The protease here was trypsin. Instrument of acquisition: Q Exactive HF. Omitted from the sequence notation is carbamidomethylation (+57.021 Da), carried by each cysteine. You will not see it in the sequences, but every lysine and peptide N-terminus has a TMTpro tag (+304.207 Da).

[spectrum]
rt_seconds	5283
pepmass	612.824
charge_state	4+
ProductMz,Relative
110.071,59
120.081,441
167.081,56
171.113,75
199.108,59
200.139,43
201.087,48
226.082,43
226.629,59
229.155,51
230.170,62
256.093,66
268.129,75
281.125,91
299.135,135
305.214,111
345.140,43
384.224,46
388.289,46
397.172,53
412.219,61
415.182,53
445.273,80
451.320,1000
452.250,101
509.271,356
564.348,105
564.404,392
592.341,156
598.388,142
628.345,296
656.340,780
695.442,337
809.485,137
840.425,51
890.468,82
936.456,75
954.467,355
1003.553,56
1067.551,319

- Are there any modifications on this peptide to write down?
  Yes, specifically oxidation on M1.

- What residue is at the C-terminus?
  K = lysine.

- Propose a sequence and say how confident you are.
  * M[Oxidation]GFPSNIVDSAAENMIK (99%)

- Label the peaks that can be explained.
  120.081 [imm(F)] | 201.087 [int(AE)] | 281.125 [int(PSN-H2O)] | 299.135 [int(PSN)] | 305.214 [tag ion] | 345.140 [int(DSAA)] | 412.219 [int(PSNI)] | 445.273 [b2-CH4SO] | 451.320 [y1] | 452.250 [b1] | 509.271 [b2] | 564.404 [y2] | 592.341 [b3-CH4SO] | 628.345 [a3] | 656.340 [b3] | 695.442 [y3] | 809.485 [y4] | 840.425 [b5] | 890.468 [b6-CH4SO] | 936.456 [b6-H2O] | 954.467 [b6] | 1003.553 [b7-CH4SO] | 1067.551 [b7]

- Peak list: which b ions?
  b1, b2, b3, b5, b6 and b7.

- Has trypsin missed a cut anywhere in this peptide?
  The peptide contains none.